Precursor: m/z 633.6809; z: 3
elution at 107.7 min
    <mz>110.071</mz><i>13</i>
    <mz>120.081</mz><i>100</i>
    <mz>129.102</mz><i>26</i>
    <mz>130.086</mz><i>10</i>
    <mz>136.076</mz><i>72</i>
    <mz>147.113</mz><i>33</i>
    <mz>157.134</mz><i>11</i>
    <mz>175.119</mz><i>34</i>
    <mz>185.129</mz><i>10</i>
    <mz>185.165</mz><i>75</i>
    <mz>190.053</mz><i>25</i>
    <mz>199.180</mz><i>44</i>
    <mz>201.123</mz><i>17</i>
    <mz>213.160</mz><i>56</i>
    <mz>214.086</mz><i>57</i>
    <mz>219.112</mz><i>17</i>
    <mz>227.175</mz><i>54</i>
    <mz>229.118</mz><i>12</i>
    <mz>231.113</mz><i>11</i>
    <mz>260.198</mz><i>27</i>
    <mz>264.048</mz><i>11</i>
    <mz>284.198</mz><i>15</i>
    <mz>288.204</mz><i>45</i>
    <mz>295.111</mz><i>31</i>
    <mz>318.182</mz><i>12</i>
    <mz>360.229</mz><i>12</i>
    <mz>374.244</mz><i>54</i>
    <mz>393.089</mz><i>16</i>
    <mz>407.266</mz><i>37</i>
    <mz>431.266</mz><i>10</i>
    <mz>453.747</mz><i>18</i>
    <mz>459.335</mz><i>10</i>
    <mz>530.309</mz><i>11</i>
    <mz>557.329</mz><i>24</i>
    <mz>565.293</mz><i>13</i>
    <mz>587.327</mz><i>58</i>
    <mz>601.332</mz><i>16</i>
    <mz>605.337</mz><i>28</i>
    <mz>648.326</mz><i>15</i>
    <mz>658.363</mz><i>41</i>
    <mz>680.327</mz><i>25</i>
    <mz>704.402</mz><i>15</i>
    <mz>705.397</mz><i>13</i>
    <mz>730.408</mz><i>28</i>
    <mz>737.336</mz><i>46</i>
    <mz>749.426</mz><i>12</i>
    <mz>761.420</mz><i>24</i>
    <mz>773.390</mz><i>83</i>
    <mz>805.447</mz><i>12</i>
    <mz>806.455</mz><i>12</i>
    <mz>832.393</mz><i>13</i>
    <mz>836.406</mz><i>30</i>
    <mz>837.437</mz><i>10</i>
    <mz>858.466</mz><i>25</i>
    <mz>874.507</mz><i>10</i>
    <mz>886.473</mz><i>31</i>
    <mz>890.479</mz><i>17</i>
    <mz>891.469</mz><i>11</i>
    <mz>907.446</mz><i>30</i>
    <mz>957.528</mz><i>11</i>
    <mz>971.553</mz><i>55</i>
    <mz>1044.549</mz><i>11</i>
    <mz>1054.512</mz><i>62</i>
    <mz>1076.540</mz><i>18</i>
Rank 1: LLILDDATSALDAGNQLR (0.99)
Precursor mass error: +5.2 ppm
Backbone bonds with an ion: 9 of 17
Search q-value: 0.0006
Fragment matches:
ion	m/z
y(7)	773.390
y(5)	587.327
b(2)	227.175
y(2)	288.204
a(2)	199.180
y(6)	658.363
y(1)	175.119
y(8)	886.473
y(4)	530.309
y(10)	1044.549

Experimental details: The sample is from Rattus norvegicus. Conditions of this sample: strain: BXH6 recombinant inbred; material: liver; genotype: wild type. Enzymatic digestion was performed using trypsin. Acquired on Orbitrap Exploris 480 with HCD.